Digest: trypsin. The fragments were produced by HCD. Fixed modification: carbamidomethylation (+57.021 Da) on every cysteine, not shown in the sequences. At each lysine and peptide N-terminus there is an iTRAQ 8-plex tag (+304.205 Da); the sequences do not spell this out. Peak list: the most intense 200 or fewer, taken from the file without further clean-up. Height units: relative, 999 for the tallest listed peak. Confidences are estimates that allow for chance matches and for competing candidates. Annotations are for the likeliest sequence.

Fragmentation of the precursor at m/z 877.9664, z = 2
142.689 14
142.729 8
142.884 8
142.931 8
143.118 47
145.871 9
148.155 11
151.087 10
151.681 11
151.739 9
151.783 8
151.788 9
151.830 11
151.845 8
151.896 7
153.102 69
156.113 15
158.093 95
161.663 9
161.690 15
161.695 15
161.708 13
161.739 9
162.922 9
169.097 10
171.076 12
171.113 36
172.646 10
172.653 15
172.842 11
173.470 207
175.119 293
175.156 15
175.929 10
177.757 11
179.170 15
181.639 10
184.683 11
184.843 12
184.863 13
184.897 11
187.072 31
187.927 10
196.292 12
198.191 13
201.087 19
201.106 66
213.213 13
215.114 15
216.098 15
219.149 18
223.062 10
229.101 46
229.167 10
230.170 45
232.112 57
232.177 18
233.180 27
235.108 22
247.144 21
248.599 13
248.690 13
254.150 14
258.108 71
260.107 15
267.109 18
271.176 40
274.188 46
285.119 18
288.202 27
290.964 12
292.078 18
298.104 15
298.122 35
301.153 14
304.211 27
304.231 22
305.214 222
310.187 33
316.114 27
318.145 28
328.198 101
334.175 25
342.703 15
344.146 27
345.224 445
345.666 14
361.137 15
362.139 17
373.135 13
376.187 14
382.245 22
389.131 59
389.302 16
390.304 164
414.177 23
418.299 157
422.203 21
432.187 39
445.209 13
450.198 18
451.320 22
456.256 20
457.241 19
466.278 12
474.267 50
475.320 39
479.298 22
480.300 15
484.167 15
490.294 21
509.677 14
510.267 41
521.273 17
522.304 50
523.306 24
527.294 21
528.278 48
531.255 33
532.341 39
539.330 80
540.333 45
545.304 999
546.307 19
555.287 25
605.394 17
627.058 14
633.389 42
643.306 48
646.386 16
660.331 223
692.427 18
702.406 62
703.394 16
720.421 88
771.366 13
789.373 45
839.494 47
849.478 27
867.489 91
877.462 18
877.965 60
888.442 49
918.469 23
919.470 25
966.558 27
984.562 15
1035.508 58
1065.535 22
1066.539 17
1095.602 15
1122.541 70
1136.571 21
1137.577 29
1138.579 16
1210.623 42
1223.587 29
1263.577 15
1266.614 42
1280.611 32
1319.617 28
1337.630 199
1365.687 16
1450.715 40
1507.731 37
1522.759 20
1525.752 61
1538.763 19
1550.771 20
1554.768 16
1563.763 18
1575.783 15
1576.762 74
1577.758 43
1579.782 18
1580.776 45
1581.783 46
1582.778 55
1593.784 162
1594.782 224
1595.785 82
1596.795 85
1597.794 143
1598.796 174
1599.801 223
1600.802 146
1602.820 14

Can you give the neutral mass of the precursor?
1753.918 Da [(m/z − 1.00728) × 2].

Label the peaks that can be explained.
175.119 is y1 | 288.202 is y2 | 345.224 is y3 | 474.267 is y4 | 545.304 is y5 | 660.331 is y6 | 789.373 is y7 | 888.442 is y8 | 1035.508 is y9 | 1122.541 is y10 | 1223.587 is y11 | 1280.611 is y12 | 1337.630 is y13 | 418.299 is b1 | 475.320 is b2 | 532.341 is b3 | 633.389 is b4 | 720.421 is b5 | 867.489 is b6 | 966.558 is b7 | 1095.602 is b8 | 1210.623 is b9 | 158.093 is y1-NH3 | 271.176 is y2-NH3 | 328.198 is y3-NH3 | 456.256 is y4-H2O | 457.241 is y4-NH3 | 527.294 is y5-H2O | 528.278 is y5-NH3 | 643.306 is y6-NH3 | 771.366 is y7-H2O | 1263.577 is y12-NH3 | 1319.617 is y13-H2O | 702.406 is b5-H2O | 849.478 is b6-H2O | 390.304 is a1 | 605.394 is a4 | 692.427 is a5 | 839.494 is a6 | 877.965 is parent^2 | 143.118 is internal-GL-CO | 171.113 is internal-GL | 187.072 is internal-DA | 201.087 is internal-AE | 216.098 is internal-GGT | 219.149 is internal-FV-CO | 235.108 is internal-SF | 247.144 is internal-FV | 258.108 is internal-AEG | 298.104 is internal-EDA-H2O | 316.114 is internal-EDA | 334.175 is internal-SFV | 344.146 is internal-VED | 373.135 is internal-DAEG | 376.187 is internal-FVE | 305.214 is tag ion | 546.307 is y5 isotope

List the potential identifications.
* IGGTSFVEDAEGLR	99%